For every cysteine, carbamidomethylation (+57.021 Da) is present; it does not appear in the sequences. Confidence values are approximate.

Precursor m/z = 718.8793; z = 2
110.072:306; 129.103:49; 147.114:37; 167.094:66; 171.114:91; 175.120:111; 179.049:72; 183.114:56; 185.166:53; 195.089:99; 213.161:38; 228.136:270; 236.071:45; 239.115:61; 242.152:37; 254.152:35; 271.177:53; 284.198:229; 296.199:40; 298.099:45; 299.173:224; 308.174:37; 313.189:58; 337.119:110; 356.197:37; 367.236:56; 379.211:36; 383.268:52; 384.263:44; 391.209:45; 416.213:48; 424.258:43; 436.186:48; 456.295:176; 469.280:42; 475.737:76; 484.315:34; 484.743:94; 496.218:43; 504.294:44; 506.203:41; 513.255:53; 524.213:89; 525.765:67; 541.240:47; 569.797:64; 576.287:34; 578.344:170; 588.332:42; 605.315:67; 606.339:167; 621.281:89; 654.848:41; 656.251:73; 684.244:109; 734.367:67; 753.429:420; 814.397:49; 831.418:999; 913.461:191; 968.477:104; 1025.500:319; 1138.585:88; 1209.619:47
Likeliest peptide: GAVALGHPLGCTGAR 0.99
Mods: only the fixed ones
Mass error: +6.0 ppm
Cleavages seen: 9 of 14
Protein match: 3-ketoacyl-CoA thiolase, peroxisomal (ACAA1, P09110)
Residues: 371-385
Organism: Homo sapiens
Precursor neutral mass: 1435.744 Da
Order not fixed by the main ion series: G1-A2, G10-A14
Fragment ions:
m/z 175.12: y1 +R
m/z 621.28: y6
m/z 734.37: y7 +L
m/z 831.42: y8 +P
m/z 416.21: y8++
m/z 968.48: y9 +H
m/z 484.74: y9++
m/z 1025.50: y10 +G
m/z 513.26: y10++
m/z 1138.59: y11 +L
m/z 569.80: y11++
m/z 1209.62: y12 +A
m/z 605.32: y12++
m/z 654.85: y13++ +V
m/z 228.14: b3 +GAV
m/z 299.17: b4 +A
m/z 469.28: b6 +LG
m/z 606.34: b7 +H
m/z 814.40: y8-NH3
m/z 475.74: y9-H2O++
m/z 588.33: b7-H2O
m/z 271.18: a4
m/z 578.34: a7
m/z 167.09: internal GH-CO
m/z 171.11: internal AV
m/z 195.09: internal GH
m/z 242.15: internal AVA
m/z 284.20: internal VAL
m/z 308.17: internal LGH
m/z 379.21: internal ALGH
m/z 110.07: Imm-H

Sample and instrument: In terms of species, the sample is from Homo sapiens. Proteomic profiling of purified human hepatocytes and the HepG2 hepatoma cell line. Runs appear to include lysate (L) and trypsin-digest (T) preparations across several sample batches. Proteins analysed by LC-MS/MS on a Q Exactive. Experimental condition: method: Q Exactive, LC-MS/MS. The fragmentation method was HCD.